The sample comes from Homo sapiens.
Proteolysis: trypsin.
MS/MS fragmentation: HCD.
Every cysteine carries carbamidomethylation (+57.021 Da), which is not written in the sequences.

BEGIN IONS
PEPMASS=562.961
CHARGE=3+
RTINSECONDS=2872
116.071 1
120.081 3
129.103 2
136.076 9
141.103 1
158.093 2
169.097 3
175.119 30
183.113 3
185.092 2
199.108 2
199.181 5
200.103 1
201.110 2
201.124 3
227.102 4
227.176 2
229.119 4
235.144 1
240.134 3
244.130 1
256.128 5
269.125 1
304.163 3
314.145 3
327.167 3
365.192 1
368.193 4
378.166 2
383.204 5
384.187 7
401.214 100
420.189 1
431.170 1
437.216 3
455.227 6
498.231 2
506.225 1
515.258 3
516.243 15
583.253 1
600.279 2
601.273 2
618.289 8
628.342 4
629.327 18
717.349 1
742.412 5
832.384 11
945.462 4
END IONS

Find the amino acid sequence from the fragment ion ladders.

The precursor has m/z 562.961 and charge 3+, which gives a neutral mass of 1685.861 Da.

From the C-terminus, the y series, with water plus one proton (19.018) as its origin:
y1 175.119: +156.101 = R
y2 304.163: +129.044 = E
y3 401.214: +97.051 = P
y4 516.243: +115.029 = perhaps D
y5 629.327: +113.084 = L/I
y6 742.412: +113.085 = L/I
MH+ minus the last y ion: 944.46 = a gap that this step does not resolve

b ladder (N-terminus first), start = proton (1.007):
b2 185.092: +184.085 = a gap, perhaps P + S
b3 256.128: +71.036 = A
b4 327.167: +71.039 = A
b5 455.227: +128.060 = Q
b6 618.289: +163.062 = Y
b7 717.349: +99.060 = V
b8 832.384: +115.035 = D
b9 945.462: +113.078 = L/I

From these steps alone: <gap 184.085>AAQYVDLLL<gap 115.029>PER. L stands for leucine or isoleucine, which have the same mass.

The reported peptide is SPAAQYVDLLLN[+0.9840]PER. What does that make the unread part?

- SP: calculated 184.085, observed 184.085
- N[+0.9840]: calculated 115.027, observed 115.029
Whole peptide: calculated 1685.862 Da, measured 1685.861.

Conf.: 99%
Assignments: 136.076 = imm(Y) | 141.103 = internal PA-CO | 158.093 = y1-NH3+ | 169.097 = internal PA | 175.119 = y1+ | 185.092 = b2+ | 199.108 = internal PE-CO | 199.181 = internal LL-CO | 200.103 = internal AQ | 201.110 = y3++ | 201.124 = internal DL-CO | 227.102 = internal PE | 227.176 = internal LL | 229.119 = internal DL | 240.134 = internal PAA | 256.128 = b3+ | 304.163 = y2+ | 327.167 = b4+ | 368.193 = internal PAAQ | 378.166 = internal YVD | 383.204 = y3-H2O+ | 384.187 = y3-NH3+ | 401.214 = y3+ | 437.216 = b5-H2O+ | 455.227 = b5+ | 498.231 = y4-H2O+ | 506.225 = internal QYVD | 516.243 = y4+ | 600.279 = b6-H2O+ | 618.289 = b6+ | 629.327 = y5+ | 717.349 = b7+ | 742.412 = y6+ | 832.384 = b8+ | 945.462 = b9+